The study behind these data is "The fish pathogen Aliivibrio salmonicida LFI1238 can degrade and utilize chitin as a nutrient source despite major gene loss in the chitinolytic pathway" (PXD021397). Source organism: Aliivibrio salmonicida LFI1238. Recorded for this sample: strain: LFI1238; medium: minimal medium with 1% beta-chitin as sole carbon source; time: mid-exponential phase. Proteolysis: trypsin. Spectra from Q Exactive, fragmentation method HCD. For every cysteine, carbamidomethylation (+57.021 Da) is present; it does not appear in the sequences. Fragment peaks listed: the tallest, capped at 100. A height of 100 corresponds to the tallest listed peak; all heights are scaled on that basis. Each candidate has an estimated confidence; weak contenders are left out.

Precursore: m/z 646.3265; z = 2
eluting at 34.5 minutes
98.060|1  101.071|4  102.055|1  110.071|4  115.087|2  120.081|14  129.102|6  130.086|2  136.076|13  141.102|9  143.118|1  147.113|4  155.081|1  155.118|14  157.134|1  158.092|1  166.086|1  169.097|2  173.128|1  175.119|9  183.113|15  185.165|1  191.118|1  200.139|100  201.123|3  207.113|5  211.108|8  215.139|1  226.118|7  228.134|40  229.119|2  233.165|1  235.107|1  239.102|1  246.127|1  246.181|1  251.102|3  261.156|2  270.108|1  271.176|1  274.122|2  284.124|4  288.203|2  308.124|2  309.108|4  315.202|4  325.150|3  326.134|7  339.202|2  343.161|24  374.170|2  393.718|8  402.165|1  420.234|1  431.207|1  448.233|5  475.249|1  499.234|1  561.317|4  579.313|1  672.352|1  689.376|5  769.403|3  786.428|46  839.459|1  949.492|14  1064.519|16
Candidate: NIDYPQLCIR (confidence 0.99)
Share of listed intensity explained: 74% | Bond coverage: 8 of 9 | Source protein: Extracellular protein (VSAL_II0252, B6EQM9) | Protein's organism: Aliivibrio salmonicida | Observed mass: 1290.638 Da
Ions assigned: 175.119: y1 +R, 288.203: y2 +I, 448.233: y3 +C, 561.317: y4 +L, 689.376: y5 +Q, 786.428: y6 +P, 393.718: y6^2, 949.492: y7 +Y, 475.249: y7^2, 1064.519: y8 +D, 228.134: b2 +NI, 343.161: b3 +D, 158.092: y1-NH3, 271.176: y2-NH3, 431.207: y3-NH3, 672.352: y5-NH3, 769.403: y6-NH3, 211.108: b2-NH3, 325.150: b3-H2O, 326.134: b3-NH3, 200.139: a2, 201.123: int ID-CO, 226.118: int PQ, 229.119: int ID, 246.127: int LC-CO, 274.122: int LC, 339.202: int PQL, 499.234: int PQLC, 101.071: imm(Q), 136.076: imm(Y)